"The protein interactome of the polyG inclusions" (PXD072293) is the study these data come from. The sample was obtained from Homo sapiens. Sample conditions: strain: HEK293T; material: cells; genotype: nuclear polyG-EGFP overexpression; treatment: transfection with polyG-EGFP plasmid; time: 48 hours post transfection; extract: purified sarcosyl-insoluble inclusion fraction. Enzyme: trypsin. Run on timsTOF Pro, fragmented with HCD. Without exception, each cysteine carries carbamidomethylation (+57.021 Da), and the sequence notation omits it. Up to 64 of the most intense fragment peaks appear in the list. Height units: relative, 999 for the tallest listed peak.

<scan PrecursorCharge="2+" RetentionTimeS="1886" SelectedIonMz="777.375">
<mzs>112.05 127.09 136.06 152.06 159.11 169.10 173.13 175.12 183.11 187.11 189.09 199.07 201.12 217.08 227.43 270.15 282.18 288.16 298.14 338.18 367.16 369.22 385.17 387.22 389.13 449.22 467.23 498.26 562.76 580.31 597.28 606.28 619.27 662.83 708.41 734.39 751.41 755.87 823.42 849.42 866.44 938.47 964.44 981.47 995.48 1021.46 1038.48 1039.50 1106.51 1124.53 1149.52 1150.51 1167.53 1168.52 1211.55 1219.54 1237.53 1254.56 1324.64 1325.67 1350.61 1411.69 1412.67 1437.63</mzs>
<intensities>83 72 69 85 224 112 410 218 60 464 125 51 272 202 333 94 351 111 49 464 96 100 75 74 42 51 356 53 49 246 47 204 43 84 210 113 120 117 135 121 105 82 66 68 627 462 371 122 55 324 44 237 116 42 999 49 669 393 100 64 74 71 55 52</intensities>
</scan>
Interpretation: unidentified